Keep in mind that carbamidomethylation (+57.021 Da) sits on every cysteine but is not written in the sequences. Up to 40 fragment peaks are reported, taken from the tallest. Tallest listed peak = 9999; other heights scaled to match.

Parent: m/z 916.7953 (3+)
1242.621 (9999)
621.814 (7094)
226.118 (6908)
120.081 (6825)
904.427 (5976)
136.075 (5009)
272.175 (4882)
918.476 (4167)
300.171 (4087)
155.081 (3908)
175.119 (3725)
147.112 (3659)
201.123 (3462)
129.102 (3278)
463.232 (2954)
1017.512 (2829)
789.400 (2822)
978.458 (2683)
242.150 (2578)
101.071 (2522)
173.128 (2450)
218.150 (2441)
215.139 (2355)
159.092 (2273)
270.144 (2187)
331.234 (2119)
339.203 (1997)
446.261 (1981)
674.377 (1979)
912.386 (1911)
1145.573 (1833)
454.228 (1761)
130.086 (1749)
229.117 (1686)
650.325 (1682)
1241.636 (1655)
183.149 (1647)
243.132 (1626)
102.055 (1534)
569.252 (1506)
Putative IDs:
  WLYLSEN[+0.9840]ALSSLQPGALDDVEN[+0.9840]LAK, probability 85%
Modifications: deamidation on N7 and deamidation on N22 | Elemental formula: C123H190N28O43 | Explained intensity: 75% | Protein match: Chondroadherin (CHAD, O15335) | Position in protein: 175-199
Peak assignments:
147.112 → y1
218.150 → y2
331.234 → y3
446.261 → y4
674.377 → y6
789.400 → y7
904.427 → y8
1017.512 → y9
1145.573 → y11
1242.621 → y12
621.814 → y12++
300.171 → b2
463.232 → b3
978.458 → b8
129.102 → y1-H2O
130.086 → y1-NH3
201.123 → y2-NH3
272.175 → a2
155.081 → int PG
226.118 → int QP
229.117 → int LD
242.150 → int LQ
339.203 → int LQP
454.228 → int PGALD
101.071 → Imm-Q
102.055 → Imm-E
136.075 → Imm-Y
159.092 → Imm-W

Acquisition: Taxonomy: Homo sapiens. Sample details: material: dental calculus; extract: EDTA demineralization, FASP tryptic digest. The digest was prepared with trypsin. For these measurements the instrument was Q Exactive HF.